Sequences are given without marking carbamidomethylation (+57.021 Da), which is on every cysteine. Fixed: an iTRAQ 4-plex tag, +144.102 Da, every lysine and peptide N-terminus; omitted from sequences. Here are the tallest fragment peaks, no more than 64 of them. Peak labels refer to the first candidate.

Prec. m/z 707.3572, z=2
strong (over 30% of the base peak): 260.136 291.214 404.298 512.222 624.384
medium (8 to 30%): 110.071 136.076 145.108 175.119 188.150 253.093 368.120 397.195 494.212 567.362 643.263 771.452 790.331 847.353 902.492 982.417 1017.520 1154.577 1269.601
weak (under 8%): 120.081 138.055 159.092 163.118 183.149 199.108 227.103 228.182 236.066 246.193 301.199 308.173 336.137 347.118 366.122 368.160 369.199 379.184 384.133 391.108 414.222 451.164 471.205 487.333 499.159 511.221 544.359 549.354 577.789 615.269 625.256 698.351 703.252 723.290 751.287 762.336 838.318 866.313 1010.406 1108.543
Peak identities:
y1 +K	291.214
y2 +I	404.298
y3 +Y	567.362
y4 +G	624.384
y5 +F	771.452
y6 +M	902.492
y7 +D	1017.520
y8 +H	1154.577
y8^2	577.789
b1 +D	260.136
b2 +H	397.195
b3 +D	512.222
b4 +M	643.263
b5 +F	790.331
b6 +G	847.353
b7 +Y	1010.406
y3-H2O	549.354
b2-H2O	379.184
b3-H2O	494.212
b4-H2O	625.256
a2	369.199
a4	615.269
a5	762.336
a7	982.417
prec-H2O^2	698.351
internal HD	253.093
internal MFG	336.137
internal FGY	368.160
internal HDM	384.133
internal DMFG	451.164
imm. H	110.071
imm. F	120.081
imm. Y	136.076
whole tag	145.108
Putative IDs:
1) DHDMFGYIK 0.99
Modifications: only the fixed ones
Formula: C59[13C]6H96N14[15N]2O17S
Mass error: -0.3 ppm
Matched intensity: 81%
Cleavages seen: 8 of 8
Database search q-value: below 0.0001
From protein: NADH dehydrogenase [ubiquinone] 1 subunit C2 (Ndufc2, Q9CQ54)
Location: 87-95

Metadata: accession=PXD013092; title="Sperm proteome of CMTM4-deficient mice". Origin (species): Mus musculus. The sample: material: sperm; itraq mix: Cmtm4 knockout and wild type. For digestion, trypsin was used. Instrument = Q Exactive.